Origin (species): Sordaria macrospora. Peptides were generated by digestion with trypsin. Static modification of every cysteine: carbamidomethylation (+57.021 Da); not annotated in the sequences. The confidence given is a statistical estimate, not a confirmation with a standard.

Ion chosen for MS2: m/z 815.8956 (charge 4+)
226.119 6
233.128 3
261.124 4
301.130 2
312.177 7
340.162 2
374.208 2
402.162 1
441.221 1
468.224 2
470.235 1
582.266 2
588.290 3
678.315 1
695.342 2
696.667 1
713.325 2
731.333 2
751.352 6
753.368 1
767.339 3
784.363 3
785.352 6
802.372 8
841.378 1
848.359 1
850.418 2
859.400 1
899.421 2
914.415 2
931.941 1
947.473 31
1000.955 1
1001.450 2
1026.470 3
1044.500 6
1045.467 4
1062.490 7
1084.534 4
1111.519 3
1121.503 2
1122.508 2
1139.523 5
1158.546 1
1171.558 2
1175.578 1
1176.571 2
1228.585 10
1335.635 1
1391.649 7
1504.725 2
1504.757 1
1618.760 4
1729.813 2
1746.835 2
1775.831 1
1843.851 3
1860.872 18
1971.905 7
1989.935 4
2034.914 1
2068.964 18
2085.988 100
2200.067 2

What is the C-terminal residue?
The residue is arginine (R).

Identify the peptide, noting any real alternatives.
TLWNSEAPYIPQNQNLYGSHPVYFEHR
ID confidence: secure

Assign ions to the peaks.
2085.988 (y17), 947.473 (y7), 1860.872 (y15), 2068.964 (y17-NH3), 1228.585 (y10), 802.372 (b7), 312.177 (y2), 1971.905 (y16-NH3), 1062.490 (b9), 1391.649 (y11), 785.352 (b7-NH3), 751.352 (y5), 226.119 (PQ internal), 1045.467 (b9-NH3), 1084.534 (y8), 261.124 (PY internal), 1618.760 (y13), 1843.851 (y15-NH3), 588.290 (y4), 233.128 (PY-CO internal), 784.363 (b7-H2O), 899.421 (b8), 1729.813 (y14-NH3), 1171.558 (y9), 582.266 (PQNQN internal), 340.162 (PQN internal), 695.342 (PQNQNL internal), 1504.725 (y12), 713.325 (b6-H2O), 731.333 (b6), 1176.571 (b10 isotope), 1746.835 (y14), 374.208 (PYI internal), 850.418 (y6), 301.130 (WN internal), 441.221 (y3), 1175.578 (b10), 1158.546 (b10-NH3), 470.235 (NQNL internal), 402.162 (NSEA internal)

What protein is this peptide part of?
alpha-glucosidase (SMACR_08660, A0A8S8ZKC9), residues 174 to 200.

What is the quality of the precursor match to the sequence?
With a calculated m/z of 815.8942, the error comes to +1.8 ppm.

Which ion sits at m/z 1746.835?
mz=1746.835; ion=y14; description=the last 14 residues (QNLYGSHPVYFEHR), charge 1+

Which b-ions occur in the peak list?
b6, b7, b8, b9 and b10.